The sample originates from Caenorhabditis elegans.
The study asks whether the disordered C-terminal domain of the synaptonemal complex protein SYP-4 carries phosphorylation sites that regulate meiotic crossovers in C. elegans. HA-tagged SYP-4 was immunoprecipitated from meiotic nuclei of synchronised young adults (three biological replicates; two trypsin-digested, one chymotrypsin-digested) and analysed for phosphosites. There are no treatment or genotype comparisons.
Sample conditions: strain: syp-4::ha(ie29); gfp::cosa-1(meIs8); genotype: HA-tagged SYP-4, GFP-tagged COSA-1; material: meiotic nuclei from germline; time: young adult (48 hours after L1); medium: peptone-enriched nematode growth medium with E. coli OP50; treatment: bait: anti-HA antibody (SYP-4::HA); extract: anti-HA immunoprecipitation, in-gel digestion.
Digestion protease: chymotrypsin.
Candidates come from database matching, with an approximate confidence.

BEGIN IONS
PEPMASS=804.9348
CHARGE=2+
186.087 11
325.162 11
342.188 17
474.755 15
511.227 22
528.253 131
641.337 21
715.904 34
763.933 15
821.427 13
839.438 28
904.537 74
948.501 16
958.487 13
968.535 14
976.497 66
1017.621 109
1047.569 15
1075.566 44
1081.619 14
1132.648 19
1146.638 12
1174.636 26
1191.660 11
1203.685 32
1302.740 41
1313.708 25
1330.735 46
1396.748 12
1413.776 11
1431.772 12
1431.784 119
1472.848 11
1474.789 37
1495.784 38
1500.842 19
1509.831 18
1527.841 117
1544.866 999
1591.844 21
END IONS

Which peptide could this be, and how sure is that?
NARADLPTHVVRM(ox)L (prob. 99%)

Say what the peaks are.
968.535: y8
1081.619: y9
186.087: b2
342.188: b3
528.253: b5
641.337: b6
839.438: b8
976.497: b9
1075.566: b10
1174.636: b11
1330.735: b12
904.537: y8-CH4SO
1017.621: y9-CH4SO
1132.648: y10-CH4SO
1203.685: y11-CH4SO
325.162: b3-NH3
511.227: b5-NH3
821.427: b8-H2O
958.487: b9-H2O
1313.708: b12-NH3
1413.776: b13-CH4SO
948.501: a9
1047.569: a10
1146.638: a11
1302.740: a12

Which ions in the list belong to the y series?
y8 and y9.